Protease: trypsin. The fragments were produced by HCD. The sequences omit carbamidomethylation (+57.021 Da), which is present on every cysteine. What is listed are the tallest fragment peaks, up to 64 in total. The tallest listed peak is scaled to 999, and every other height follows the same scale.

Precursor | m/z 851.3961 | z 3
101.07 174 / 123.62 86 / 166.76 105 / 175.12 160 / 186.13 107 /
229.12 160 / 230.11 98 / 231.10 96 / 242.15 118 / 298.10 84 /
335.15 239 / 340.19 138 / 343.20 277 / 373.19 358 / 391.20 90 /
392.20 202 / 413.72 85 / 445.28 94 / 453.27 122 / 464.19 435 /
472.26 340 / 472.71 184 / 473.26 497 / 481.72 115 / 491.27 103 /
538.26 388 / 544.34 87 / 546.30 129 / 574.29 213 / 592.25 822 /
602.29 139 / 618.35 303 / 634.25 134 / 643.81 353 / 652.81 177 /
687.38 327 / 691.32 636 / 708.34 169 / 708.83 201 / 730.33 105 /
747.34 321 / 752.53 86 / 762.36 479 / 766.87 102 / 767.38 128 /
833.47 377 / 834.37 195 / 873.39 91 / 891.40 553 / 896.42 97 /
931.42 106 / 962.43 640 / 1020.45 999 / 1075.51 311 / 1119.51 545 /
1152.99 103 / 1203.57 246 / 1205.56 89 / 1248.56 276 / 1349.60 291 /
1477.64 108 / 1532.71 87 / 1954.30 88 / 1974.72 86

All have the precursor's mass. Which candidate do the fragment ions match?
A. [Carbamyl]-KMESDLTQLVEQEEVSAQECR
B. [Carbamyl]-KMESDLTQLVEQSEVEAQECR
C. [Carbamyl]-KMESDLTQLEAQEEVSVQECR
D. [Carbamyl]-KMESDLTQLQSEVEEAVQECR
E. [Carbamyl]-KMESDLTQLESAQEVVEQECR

Chosen: D ([Carbamyl]-KMESDLTQLQSEVEEAVQECR).

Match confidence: 99%
Identified fragments: 1020.45 [y8] | 592.25 [y4] | 691.32 [y5] | 891.40 [y7] | 1119.51 [y9] | 762.36 [y6] | 464.19 [y3] | 643.81 [b11-H2O 2+] | 747.34 [b6] | 343.20 [internal-LTQ] | 1248.56 [y10] | 335.15 [y2] | 708.83 [b12-H2O 2+ 13C] | 652.81 [b11 2+] | 101.07 [imm(Q)] | 708.34 [b12-H2O 2+] | 229.12 [internal-DL] | 175.12 [y1] | 634.25 [b5] | 242.15 [internal-QL] | 766.87 [b13 2+] | 230.11 [internal-TQ] | 873.39 [y7-H2O]